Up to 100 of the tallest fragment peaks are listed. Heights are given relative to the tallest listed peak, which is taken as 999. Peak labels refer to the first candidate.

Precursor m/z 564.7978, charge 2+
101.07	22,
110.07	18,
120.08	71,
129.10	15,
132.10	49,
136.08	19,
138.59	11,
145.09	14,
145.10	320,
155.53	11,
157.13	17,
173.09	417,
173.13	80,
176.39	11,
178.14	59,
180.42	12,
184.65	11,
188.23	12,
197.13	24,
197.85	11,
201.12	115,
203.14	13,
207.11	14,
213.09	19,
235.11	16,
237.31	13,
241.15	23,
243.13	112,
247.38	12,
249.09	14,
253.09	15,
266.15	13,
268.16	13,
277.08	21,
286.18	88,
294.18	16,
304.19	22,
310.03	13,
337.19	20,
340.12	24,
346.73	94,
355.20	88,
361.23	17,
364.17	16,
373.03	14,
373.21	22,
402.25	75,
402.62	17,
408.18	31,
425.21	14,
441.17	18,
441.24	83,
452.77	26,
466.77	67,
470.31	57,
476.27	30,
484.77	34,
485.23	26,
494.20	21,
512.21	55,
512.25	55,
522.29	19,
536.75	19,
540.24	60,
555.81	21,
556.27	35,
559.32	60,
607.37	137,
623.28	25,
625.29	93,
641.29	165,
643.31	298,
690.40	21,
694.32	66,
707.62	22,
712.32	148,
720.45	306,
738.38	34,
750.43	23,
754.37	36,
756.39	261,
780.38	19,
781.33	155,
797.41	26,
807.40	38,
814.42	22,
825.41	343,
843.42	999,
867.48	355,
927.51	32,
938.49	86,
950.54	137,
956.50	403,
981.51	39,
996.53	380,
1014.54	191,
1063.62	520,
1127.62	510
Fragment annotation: 132.10 -> y1; 203.14 -> y2; 304.19 -> y3; 441.24 -> y4; 556.27 -> y5; 643.31 -> y6; 756.39 -> y7; 843.42 -> y8; 956.50 -> y9; 173.09 -> b2; 286.18 -> b3; 373.21 -> b4; 825.41 -> b8; 625.29 -> y6-H2O; 738.38 -> y7-H2O; 938.49 -> y9-H2O; 268.16 -> b3-H2O; 355.20 -> b4-H2O; 807.40 -> b8-H2O; 145.10 -> a2; 797.41 -> a8; 173.13 -> int. IS-CO; 201.12 -> int. IS; 253.09 -> int. DH; 340.12 -> int. SDH; 441.17 -> int. SDHT; 110.07 -> immonium H
Matches:
- TAISISDHTAL (99%)
Theoretical neutral mass: 1127.5823 Da | Mass error: -1.1 ppm | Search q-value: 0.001 | From protein: Trifunctional purine biosynthetic protein adenosine-3 (GART, P22102) | Location: 48-58 | Neutral mass: 1127.581 Da | Stretches of unproven order: T1-A2

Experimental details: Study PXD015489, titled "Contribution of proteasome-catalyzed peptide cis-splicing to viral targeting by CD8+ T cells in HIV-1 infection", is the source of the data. Organism of origin: Homo sapiens. Digestion enzyme: none used. Source instrument: Orbitrap Fusion Lumos.